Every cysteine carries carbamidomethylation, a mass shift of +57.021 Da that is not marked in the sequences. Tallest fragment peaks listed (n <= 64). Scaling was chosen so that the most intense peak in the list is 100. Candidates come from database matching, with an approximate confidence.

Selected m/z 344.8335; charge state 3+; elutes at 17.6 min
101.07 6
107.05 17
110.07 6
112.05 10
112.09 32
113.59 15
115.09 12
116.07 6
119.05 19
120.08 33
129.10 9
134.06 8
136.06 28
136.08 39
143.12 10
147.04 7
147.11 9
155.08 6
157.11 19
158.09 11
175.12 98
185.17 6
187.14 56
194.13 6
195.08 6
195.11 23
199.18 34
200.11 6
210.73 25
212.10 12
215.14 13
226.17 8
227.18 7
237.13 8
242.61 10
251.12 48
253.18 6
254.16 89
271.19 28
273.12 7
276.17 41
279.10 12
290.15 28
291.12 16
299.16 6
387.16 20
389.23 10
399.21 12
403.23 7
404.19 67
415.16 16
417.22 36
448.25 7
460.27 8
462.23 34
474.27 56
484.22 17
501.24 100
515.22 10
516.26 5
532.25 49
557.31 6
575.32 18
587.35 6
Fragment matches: y1 +R = 175.12, y2 +D = 290.15, y3 +N = 404.19, y4 +P = 501.24, y4++ = 251.12, b3 +RP(ox)F = 417.22, b4 +D = 532.25, y1-H2O = 157.11, y1-NH3 = 158.09, y2-NH3 = 273.12, y3-NH3 = 387.16, y4-NH3 = 484.22, y4-NH3++ = 242.61, b3-H2O = 399.21, b3-H2O++ = 200.11, b4-NH3 = 515.22, a3 = 389.23, internal PN = 212.10, immonium R-NH3 = 112.09, immonium F = 120.08
Hits:
1. RP(ox)FDPNDR: moderate, 65%
Measured neutral mass: 1031.479 Da

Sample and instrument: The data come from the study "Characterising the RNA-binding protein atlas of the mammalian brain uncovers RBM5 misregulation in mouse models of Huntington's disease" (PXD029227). This sample is of Mus musculus origin. Sample details: material: brain hemisphere dissociated cells; genotype: wild type (R6/2 littermate); treatment: UV cross-linked (254 nm); extract: oligo(dT) pull-down of RNA-bound peptides; method: Q Exactive HF, C18 nanoLC, DDA. Protein digestion was performed with trypsin. The fragmentation method was HCD.